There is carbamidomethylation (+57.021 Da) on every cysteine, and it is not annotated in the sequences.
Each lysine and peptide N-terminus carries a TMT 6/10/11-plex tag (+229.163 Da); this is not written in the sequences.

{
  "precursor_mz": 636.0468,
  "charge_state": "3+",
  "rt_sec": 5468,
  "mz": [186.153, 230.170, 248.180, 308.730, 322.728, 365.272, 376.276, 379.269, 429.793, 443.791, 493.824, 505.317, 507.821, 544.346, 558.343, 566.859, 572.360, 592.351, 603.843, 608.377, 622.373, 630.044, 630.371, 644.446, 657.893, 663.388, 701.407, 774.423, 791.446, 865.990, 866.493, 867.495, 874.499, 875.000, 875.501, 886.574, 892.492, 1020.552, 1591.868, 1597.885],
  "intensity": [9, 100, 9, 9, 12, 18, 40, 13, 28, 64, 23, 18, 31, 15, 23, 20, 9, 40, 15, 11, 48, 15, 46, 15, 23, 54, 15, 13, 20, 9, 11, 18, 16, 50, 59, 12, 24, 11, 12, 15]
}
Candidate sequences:
#1 GKIEQTQASEK	99%
Modifications: only the fixed ones | Monoisotopic mass: 1905.1140 Da | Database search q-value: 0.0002 | Source protein: Laminin subunit alpha-4 (LAMA4, Q16363) | Residues: 1341-1351 | Organism: Homo sapiens
Fragment annotation:
230.170 → tag ion
443.791 → b_4++
663.388 → y_4
622.373 → b_7++
630.371 → precursor-NH3+++
592.351 → y_3
376.276 → y_1
507.821 → b_5++
892.492 → y_6
558.343 → b_6++
657.893 → b_8++
791.446 → y_5
505.317 → y_2
644.446 → b_2
630.044 → precursor-H2O+++
701.407 → b_9++
774.423 → y_5-NH3
379.269 → b_3++
886.574 → b_4
322.728 → b_2++
1020.552 → y_7

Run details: The sample was obtained from Homo sapiens. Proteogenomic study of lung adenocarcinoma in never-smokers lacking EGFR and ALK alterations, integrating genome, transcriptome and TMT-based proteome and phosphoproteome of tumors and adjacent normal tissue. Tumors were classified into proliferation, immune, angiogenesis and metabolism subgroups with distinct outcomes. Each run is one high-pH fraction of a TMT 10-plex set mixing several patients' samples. Recorded for this sample: material: lung tissue; clinical group: never-smoker lung adenocarcinoma without EGFR or ALK alteration; extract: tryptic peptides, high-pH reversed-phase fraction, global proteome; fraction: 21. The enzyme used for digestion was trypsin. Note that the data were acquired on Q Exactive with HCD fragmentation.